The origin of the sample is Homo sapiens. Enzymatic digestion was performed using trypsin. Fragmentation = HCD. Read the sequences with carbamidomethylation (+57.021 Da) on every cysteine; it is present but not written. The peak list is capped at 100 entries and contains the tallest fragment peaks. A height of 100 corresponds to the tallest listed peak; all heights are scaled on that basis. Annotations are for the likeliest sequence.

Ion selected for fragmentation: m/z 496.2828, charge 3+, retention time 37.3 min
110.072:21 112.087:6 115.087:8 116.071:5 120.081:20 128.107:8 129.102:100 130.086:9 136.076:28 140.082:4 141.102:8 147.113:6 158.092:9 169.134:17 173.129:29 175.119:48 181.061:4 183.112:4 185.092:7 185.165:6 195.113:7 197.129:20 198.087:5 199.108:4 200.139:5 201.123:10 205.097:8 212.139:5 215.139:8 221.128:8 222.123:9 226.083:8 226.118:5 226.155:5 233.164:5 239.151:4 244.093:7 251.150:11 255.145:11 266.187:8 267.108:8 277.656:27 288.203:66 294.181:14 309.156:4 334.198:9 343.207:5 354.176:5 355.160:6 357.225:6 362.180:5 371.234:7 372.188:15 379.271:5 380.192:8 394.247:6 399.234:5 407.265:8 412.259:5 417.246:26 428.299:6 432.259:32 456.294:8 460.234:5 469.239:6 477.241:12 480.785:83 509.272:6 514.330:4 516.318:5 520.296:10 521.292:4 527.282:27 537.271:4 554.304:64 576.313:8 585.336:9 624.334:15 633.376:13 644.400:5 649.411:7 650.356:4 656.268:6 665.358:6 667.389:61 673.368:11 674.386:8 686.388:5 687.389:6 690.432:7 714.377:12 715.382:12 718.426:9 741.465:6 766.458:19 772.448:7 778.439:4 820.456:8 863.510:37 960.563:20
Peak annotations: imm H (110.072), imm R-NH3 (112.087), a1 (128.107), y1-NH3 (158.092), internal PV-CO (169.134), y1 (175.119), internal PP (195.113), internal PV (197.129), internal QD (244.093), internal IH (251.150), b2-H2O (266.187), internal HE (267.108), y4 2+ (277.656), y2 (288.203), internal PPV (294.181), y5 2+ (334.198), internal IHE-H2O (362.180), internal KQD (372.188), internal IHE (380.192), b3-H2O (394.247), y3-H2O (399.234), internal PPVI (407.265), b3 (412.259), y3 (417.246), y7 2+ (432.259), internal KQDP (469.239), y8 2+ (480.785), b4-H2O (509.272), b4 (527.282), y4 (554.304), internal PVIHE (576.313), b5 (624.334), y5-NH3 (650.356), y5 (667.389), internal PPVIHE (673.368), y6 (766.458), b7 (820.456), y7 (863.510), y8 (960.563)
Ranked matches:
#1 [Acetyl]-LKQDPPVIHELR, probability 99%
PTMs: acetylation on the N-terminus | Elemental formula: C67H111N19O19 | Error: -2.5 ppm | Matched intensity: 58% | Cleavages seen: 9 of 11 | Organism: Homo sapiens